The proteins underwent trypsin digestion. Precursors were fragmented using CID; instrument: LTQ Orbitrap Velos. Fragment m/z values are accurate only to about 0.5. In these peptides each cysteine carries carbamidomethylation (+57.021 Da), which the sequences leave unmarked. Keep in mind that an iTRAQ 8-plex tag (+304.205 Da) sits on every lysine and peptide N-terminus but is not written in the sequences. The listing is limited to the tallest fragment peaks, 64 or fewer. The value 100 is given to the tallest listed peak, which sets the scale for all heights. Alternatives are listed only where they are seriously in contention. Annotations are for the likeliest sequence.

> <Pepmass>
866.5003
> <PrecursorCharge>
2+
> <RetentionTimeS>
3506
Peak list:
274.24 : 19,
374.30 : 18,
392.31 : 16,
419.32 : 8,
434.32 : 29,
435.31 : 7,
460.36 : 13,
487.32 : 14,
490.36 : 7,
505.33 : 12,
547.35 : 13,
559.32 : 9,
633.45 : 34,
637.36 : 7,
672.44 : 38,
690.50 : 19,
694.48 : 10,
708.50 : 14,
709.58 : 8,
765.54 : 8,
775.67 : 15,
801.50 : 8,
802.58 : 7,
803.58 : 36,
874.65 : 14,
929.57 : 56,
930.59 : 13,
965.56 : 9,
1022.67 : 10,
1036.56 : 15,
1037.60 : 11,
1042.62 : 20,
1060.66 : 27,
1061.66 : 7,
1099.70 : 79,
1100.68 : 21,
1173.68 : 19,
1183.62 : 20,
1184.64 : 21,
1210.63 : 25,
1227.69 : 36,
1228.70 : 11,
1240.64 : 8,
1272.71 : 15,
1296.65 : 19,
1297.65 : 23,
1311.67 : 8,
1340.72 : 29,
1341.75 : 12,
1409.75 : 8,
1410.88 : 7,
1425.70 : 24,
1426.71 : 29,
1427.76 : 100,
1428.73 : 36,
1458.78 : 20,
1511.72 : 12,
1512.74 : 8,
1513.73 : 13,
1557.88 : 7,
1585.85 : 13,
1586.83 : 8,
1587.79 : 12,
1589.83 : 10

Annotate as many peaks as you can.
mz,ion
274.24,y2
460.36,y4
559.32,y5
672.44,y6
801.50,y7
929.57,y9
1042.62,y10
1099.70,y11
1227.69,y12
1340.72,y13
392.31,b1
505.33,b2
633.45,b3
690.50,b4
803.58,b5
874.65,b6
1060.66,b8
1173.68,b9
1272.71,b10
1458.78,b12
1557.88,b13
1210.63,y12-NH3
487.32,b2-H2O
930.59,y9+i
1061.66,b8+i
1100.68,y11+i
1228.70,y12+i
1341.75,y13+i

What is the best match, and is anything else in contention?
{"SLQGLAGEIVGEVR": "99%"}

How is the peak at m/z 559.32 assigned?
m/z 559.32 is assigned as y5, that is, the last 5 residues (VGEVR), charge 1+.

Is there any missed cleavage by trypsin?
It has none.